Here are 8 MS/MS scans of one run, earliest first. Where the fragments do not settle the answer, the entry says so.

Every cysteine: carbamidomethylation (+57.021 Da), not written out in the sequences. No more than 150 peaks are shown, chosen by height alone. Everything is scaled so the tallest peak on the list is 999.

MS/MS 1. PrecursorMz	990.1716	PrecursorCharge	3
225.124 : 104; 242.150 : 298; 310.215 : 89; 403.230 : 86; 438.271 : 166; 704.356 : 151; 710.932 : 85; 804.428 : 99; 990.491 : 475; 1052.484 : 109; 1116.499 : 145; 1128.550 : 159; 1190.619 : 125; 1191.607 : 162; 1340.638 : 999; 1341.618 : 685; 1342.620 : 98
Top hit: IQGEGTFKETVPVLQPDGHMVATEVER as its M+1 isotope 0.90
Precursor neutral mass: 2967.493 Da (M+1 peak)
Annotation: b2-NH3 225.124; b2 242.150; internal PVL 310.215; y3 403.230; internal PVLQ 438.271; y6 704.356; y10 1128.550; b11 1190.619; y21++ 1191.607; y12 1340.638

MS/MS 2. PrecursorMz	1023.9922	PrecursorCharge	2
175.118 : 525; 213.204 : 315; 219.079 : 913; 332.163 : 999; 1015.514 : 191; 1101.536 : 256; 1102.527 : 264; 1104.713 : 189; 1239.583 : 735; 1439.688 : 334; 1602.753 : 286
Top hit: SMILYAEHSFNASTFTAR as its M+1 isotope 0.45; else SMILYAEHSFN[Deamidated]ASTFTAR 0.10
Deamidation and a 13C precursor both add about 1 Da.
Precursor neutral mass: 2045.970 Da (M+1 peak)
Annotation, taking the likeliest candidate: y1 175.118; b2 219.079; b3 332.163; y10 1101.536

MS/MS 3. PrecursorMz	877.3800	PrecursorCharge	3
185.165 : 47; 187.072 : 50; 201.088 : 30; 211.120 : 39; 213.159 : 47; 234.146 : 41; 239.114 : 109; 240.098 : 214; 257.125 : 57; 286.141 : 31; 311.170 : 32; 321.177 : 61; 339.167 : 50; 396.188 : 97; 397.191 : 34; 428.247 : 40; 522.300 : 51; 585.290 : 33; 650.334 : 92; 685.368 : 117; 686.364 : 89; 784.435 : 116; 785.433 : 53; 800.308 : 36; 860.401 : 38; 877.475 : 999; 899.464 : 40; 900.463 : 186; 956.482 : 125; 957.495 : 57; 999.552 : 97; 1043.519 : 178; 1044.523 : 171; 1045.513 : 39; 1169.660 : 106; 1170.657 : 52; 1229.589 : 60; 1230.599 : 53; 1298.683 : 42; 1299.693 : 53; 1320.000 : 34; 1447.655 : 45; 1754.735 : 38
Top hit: QQVGYYHCFGCGESGDVYSFLR as its M+1 isotope 0.90
Precursor neutral mass: 2629.118 Da (M+1 peak)
Annotation: internal GE 187.072; b2-H2O 239.114; b2-NH3 240.098; b2 257.125; b3-NH3 339.167; b4-NH3 396.188; b4-NH3 13C 397.191; y4 522.300; y5 685.368; y6 784.435; y6 13C 785.433; y7 899.464; y7 13C 900.463; y8 956.482; y9 1043.519; y9 13C 1044.523; y11 1229.589; y11 13C 1230.599

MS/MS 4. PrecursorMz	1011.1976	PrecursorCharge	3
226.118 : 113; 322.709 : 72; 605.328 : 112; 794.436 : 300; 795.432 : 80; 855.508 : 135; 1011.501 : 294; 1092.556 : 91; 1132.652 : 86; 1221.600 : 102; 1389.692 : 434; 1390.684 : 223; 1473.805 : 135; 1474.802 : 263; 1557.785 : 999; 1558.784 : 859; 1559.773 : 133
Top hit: TLLEHVTPQLGAAAAPAPAESSALESLTER as its M+1 isotope 0.60
Precursor neutral mass: 3030.571 Da (M+1 peak)
Annotation: internal PQ 226.118; y5 605.328; b7 794.436; b7 13C 795.432; y10 1092.556; b10 1132.652; y11 1221.600; y13 1389.692; y13 13C 1390.684; b15 1473.805; b15 13C 1474.802; y15 1557.785; y15 13C 1558.784

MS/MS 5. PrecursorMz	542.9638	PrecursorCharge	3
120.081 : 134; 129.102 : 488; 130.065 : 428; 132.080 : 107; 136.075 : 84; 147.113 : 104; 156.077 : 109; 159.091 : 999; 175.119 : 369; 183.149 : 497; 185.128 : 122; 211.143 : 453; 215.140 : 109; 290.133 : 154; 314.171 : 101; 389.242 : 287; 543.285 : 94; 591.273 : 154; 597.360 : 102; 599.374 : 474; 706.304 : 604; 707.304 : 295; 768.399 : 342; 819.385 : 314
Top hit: LAELVAPLIDDETAR as its M+1 isotope 0.99
Precursor neutral mass: 1625.870 Da (M+1 peak)
Annotation: y1 175.119; b2 185.128; b3 314.171; y5 591.273; b6 597.360; y6 706.304; y6 13C 707.304; y7 819.385

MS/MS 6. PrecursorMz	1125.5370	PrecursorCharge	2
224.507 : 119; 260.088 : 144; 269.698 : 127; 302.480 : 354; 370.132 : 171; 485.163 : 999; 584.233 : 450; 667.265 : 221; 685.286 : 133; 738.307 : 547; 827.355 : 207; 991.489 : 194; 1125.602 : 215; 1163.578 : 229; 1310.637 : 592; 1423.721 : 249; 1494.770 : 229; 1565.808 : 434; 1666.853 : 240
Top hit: AN[Ammonia-loss]GSGDVTAALFTAHYVETGSAK 0.35
Precursor neutral mass: 2249.059 Da
Annotation: internal SGD 260.088; b5 370.132; b6 485.163; b7 584.233; b8-H2O 667.265; b8 685.286; b9-H2O 738.307; b10 827.355; y9 991.489; y11 1163.578; y12 1310.637; y13 1423.721; y14 1494.770; y15 1565.808; y16 1666.853

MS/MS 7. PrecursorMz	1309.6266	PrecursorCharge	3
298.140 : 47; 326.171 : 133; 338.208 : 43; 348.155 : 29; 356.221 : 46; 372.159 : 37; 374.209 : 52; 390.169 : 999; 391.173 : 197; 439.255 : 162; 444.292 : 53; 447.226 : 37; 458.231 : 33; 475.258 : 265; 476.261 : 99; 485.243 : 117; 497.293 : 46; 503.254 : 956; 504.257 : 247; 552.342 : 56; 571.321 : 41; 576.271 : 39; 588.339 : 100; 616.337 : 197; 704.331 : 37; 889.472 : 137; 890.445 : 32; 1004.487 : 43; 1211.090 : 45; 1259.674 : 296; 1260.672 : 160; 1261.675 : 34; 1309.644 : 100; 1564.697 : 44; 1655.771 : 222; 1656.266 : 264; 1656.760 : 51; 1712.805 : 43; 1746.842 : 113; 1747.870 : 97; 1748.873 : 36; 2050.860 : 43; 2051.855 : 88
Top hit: M[Oxidation]IEILPSYVEGAWWTPSSDAEATDVRDASTGEVVAR as its M+2 isotope 0.60
Precursor neutral mass: 3925.858 Da (M+2 peak)
Annotation: b3-CH4SO 326.171; internal PSY 348.155; b3-H2O 372.159; b3 390.169; b3 13C 391.173; b4-CH4SO 439.255; y4 444.292; internal PSYV 447.226; a4 475.258; a4 13C 476.261; b4-H2O 485.243; b4 503.254; b4 13C 504.257; b5-CH4SO 552.342; a5 588.339; b5 616.337; y9 889.472; y10 1004.487; y12 1259.674; y12 13C 1260.672; y12 13C2 1261.675; y17 1746.842

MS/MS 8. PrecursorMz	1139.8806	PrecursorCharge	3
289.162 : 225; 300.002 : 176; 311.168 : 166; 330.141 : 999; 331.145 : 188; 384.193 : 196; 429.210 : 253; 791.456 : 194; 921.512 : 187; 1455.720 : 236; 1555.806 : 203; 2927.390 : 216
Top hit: SNQVTGVN[Deamidated]GDGGFGANSWLVEELYEQFKVNR as its M+2 isotope 0.45; else SNQVTGVNGDGGFGAN[Deamidated]SWLVEELYEQFKVNR as its M+2 isotope 0.10
Precursor neutral mass: 3416.620 Da (M+2 peak)
Annotation, taking the likeliest candidate: y2 289.162; b3 330.141; b3 13C 331.145; b4 429.210; y6 791.456

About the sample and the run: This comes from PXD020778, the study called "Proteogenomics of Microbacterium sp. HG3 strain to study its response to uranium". Origin (species): Microbacterium sp. Sample conditions: strain: HG3. The proteins had been digested by trypsin. Spectrometer: Q Exactive HF.